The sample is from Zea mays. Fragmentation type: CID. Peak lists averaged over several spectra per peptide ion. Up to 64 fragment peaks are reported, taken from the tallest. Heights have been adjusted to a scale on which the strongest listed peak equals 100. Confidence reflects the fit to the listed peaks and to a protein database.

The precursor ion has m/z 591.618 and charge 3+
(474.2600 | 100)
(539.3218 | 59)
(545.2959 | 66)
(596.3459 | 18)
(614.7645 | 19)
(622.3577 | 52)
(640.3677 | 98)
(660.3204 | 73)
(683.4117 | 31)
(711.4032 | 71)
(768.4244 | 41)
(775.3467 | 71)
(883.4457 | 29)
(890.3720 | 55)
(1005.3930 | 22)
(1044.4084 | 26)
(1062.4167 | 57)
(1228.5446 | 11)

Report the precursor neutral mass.
1771.832 Da, calculated as (m/z − 1.00728) × 3.

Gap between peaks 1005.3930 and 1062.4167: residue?
Spacing 57.0237 -> glycine (G), residue mass 57.0215.

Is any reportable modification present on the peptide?
No, nothing to report.

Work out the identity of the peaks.
y4 474.2600
b6 640.3677
y6 660.3204
y7 775.3467
b7 711.4032
y5 545.2959
b5 539.3218
y10 1062.4167
y8 890.3720
b6-H2O 622.3577
b8 768.4244
a7 683.4117
b9 883.4457
y10-H2O 1044.4084
y9 1005.3930
b12^2 614.7645

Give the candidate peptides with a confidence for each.
RPLTATAGDDDDAGLER (secure)

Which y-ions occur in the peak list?
y4, y5, y6, y7, y8, y9 and y10.

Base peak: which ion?
m/z 474.2600 is due to y4, that is, the last 4 residues (GLER), charge 1+.